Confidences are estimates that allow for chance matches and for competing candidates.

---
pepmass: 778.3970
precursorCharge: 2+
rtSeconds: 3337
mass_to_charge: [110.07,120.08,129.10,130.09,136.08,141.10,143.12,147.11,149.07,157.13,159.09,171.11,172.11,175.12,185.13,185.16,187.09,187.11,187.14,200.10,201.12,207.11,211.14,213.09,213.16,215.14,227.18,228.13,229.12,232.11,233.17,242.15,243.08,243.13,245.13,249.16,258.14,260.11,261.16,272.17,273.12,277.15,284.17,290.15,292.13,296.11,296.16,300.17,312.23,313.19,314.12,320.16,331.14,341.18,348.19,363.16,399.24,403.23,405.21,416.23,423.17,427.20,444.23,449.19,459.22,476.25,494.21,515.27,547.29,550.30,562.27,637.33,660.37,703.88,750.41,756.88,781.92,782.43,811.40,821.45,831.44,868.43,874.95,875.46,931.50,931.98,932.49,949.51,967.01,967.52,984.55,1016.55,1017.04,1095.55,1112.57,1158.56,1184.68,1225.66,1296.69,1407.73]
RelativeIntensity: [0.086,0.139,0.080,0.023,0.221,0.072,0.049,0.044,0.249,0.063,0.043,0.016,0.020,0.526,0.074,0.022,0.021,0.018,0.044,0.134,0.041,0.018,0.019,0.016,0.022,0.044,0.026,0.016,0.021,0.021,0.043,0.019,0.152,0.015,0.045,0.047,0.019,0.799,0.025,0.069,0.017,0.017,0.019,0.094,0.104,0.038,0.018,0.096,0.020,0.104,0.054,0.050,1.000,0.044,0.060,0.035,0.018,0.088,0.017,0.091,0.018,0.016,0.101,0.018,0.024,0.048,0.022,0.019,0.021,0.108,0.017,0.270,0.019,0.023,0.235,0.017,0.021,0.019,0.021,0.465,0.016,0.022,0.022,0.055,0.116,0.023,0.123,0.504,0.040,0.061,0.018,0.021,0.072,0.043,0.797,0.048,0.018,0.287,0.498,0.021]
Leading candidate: MQALYQALSFIDR (firm)
Modifications: none; Molecular formula: C70H110N18O20S; Bond coverage: 11 of 12; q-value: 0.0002; Measured neutral mass: 1554.779 Da
Fragment matches: y(1)+ +R (175.12), y(2)+ +D (290.15), y(3)+ +I (403.23), y(4)+ +F (550.30), y(5)+ +S (637.33), y(6)+ +L (750.41), y(7)+ +A (821.45), y(8)+ +Q (949.51), y(9)+ +Y (1112.57), y(10)+ +L (1225.66), y(11)+ +A (1296.69), b(2)+ +MQ (260.11), b(3)+ +A (331.14), b(4)+ +L (444.23), y(2)-NH3+ (273.12), y(8)-H2O+ (931.50), y(8)-NH3+ (932.49), y(9)-NH3+ (1095.55), y(12)-NH3+ (1407.73), y(12)-H2O++ (703.88), b(2)-NH3+ (243.08), b(3)-NH3+ (314.12), b(4)-NH3+ (427.20), a(2)+ (232.11), a(4)+ (416.23), AL-CO internal (157.13), QA-CO internal (172.11), AL internal (185.13), QA internal (200.10), LS internal (201.12), ID internal (229.12), FI-CO internal (233.17), LY-CO internal (249.16), FI internal (261.16), LY internal (277.15), YQ internal (292.13), QAL internal (313.19), ALY internal (348.19), LYQ internal (405.21), QALY internal (476.25), immonium F (120.08), immonium Y (136.08)

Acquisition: Proteins were digested with trypsin. The mass spectrometer was Q Exactive.